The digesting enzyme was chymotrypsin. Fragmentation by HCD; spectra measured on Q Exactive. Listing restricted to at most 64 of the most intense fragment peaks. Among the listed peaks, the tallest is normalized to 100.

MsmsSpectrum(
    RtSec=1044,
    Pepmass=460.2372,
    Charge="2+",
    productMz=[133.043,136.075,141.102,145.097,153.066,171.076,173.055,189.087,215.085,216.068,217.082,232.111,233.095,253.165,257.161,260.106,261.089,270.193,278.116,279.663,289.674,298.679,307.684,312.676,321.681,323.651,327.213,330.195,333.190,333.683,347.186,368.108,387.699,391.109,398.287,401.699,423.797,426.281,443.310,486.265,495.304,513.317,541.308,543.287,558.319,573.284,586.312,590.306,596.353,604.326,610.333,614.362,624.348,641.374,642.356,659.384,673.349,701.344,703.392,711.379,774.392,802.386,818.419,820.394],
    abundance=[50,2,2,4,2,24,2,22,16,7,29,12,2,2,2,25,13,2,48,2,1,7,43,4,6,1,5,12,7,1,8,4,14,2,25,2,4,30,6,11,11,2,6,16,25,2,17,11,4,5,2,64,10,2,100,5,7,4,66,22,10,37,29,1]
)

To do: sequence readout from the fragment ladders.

The precursor ion at m/z 460.2372 carries charge 2+, so its neutral mass is 918.460 Da.

y series, read from the C-terminus, starting from water plus a proton (19.018):
y2 278.116: +259.098 = a gap that could be C(+57.02) + V, or M + Q
y 590.306: +312.190 = tentatively R + R
y 703.392: +113.086 = L/I
y 818.419: +115.027 = D
Mass difference, last y ion to MH+: 101.05 = T

Starting from a proton (1.007), the b series reads from the N-terminus:
b2 217.082: +216.075 = a gap that could be D + T, or E + S
b4 486.265: +269.183 = a gap that could be L/I + R
b5 543.287: +57.022 = G
b6 642.356: +99.069 = V
b7 802.386: +160.030 = C(+57.02)
Spacing between the final b ion and MH+ minus water: 99.07 = V

The complement of y 590.306 lies 156.10 from b 486.265: R

TDLRGVC[Carbamidomethyl]V is the matched peptide, and its calculated mass is 918.459 Da. The mass differences alone cannot distinguish L from I.

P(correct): 99%
Fragment matches:
278.116 y2
590.306 y5
703.392 y6
818.419 y7
217.082 b2
486.265 b4
543.287 b5
642.356 b6
321.681 b6²⁺
802.386 b7
401.699 b7²⁺
260.106 y2-H2O
573.284 y5-NH3
624.348 b6-H2O
312.676 b6-H2O²⁺
189.087 a2
614.362 a6
774.392 a7
270.193 int. LR
327.213 int. LRG
426.281 int. LRGV
133.043 C(cam) immonium